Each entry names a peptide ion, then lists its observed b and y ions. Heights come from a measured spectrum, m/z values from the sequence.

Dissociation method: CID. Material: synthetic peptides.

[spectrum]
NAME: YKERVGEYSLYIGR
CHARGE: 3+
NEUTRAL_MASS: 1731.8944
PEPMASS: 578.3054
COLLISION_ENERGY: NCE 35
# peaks
232.140(4) <y(2)>
254.648(2) <y(4)^2>
292.166(4) <b(2)>
311.190(1) <y(5)^2>
338.692(1) <b(5)^2>
345.224(18) <y(3)>
421.208(2) <b(3)>
431.725(9) <b(7)^2>
436.237(2) <y(7)^2>
500.759(7) <y(8)^2>
508.288(57) <y(4)>
513.256(20) <b(8)^2>
529.269(2) <y(9)^2>
556.772(17) <b(9)^2>
613.314(33) <b(10)^2>
621.372(22) <y(5)>
656.854(13) <y(11)^2>
676.378(2) <b(5)>
694.846(15) <b(11)^2>
708.404(21) <y(6)>
721.375(100) <y(12)^2>
733.399(3) <b(6)>
751.388(9) <b(12)^2>
779.899(1) <b(13)^2>
785.423(16) <y(13)^2>
862.442(7) <b(7)>
871.467(6) <y(7)>
1000.510(2) <y(8)>
1025.505(4) <b(8)>
1057.531(1) <y(9)>
1112.537(1) <b(9)>
1225.621(1) <b(10)>

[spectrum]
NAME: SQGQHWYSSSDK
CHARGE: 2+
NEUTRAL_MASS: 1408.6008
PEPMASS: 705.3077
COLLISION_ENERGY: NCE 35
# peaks
216.098(9) <b(2)>
262.140(7) <y(2)>
273.119(6) <b(3)>
349.172(11) <y(3)>
401.178(8) <b(4)>
436.204(19) <y(4)>
487.709(4) <b(8)^2>
505.222(24) <y(8)^2>
523.236(55) <y(5)>
538.237(30) <b(5)>
569.252(2) <y(9)^2>
597.762(55) <y(10)^2>
632.255(5) <b(11)^2>
661.792(8) <y(11)^2>
686.299(74) <y(6)>
724.316(33) <b(6)>
872.378(100) <y(7)>
887.379(40) <b(7)>
974.411(17) <b(8)>
1009.437(82) <y(8)>
1061.443(8) <b(9)>
1137.496(7) <y(9)>
1148.476(5) <b(10)>
1194.517(54) <y(10)>
1263.503(33) <b(11)>

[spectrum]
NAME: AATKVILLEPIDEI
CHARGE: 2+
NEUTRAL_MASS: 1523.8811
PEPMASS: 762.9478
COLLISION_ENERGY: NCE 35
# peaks
376.171(3) <y(3)>
471.293(2) <b(5)>
518.824(1) <b(10)^2>
575.366(2) <b(11)^2>
584.377(22) <b(6)>
586.308(47) <y(5)>
632.879(7) <b(12)^2>
641.387(3) <y(11)^2>
691.911(1) <y(12)^2>
697.461(42) <b(7)>
715.351(83) <y(6)>
727.429(2) <y(13)^2>
810.545(100) <b(8)>
828.435(13) <y(7)>
939.587(46) <b(9)>
941.519(20) <y(8)>
1054.603(3) <y(9)>
1149.724(9) <b(11)>
1264.751(3) <b(12)>

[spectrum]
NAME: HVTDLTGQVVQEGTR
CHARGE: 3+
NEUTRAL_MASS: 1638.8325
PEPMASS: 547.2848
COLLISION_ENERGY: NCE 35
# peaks
175.119(4) <y(1)>
276.167(11) <y(2)>
295.648(5) <y(5)^2>
333.188(26) <y(3)>
334.174(6) <b(6)^2>
338.182(2) <b(3)>
345.182(21) <y(6)^2>
362.685(3) <b(7)^2>
394.717(17) <y(7)^2>
426.714(24) <b(8)^2>
458.746(7) <y(8)^2>
462.231(36) <y(4)>
476.248(100) <b(9)^2>
487.257(11) <y(9)^2>
525.783(61) <b(10)^2>
537.781(31) <y(10)^2>
566.293(9) <b(5)>
590.289(69) <y(5)>
594.323(1) <y(11)^2>
654.333(24) <b(12)^2>
667.341(19) <b(6)>
682.844(15) <b(13)^2>
689.358(88) <y(6)>
702.360(2) <y(13)^2>
724.362(10) <b(7)>
733.368(17) <b(14)^2>
788.426(21) <y(7)>
852.421(35) <b(8)>
916.485(2) <y(8)>
951.489(23) <b(9)>
1050.558(6) <b(10)>

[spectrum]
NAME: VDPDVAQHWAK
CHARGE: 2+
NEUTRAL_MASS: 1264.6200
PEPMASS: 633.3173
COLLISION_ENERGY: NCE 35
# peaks
312.155(1) <b(3)>
404.229(2) <y(3)>
420.230(2) <y(7)^2>
526.251(100) <b(5)>
541.288(3) <y(4)>
583.783(7) <y(10)^2>
597.288(1) <b(6)>
669.347(2) <y(5)>
740.384(6) <y(6)>
839.452(3) <y(7)>
862.405(1) <b(8)>
954.479(1) <y(8)>
1051.532(4) <y(9)>
1119.522(1) <b(10)>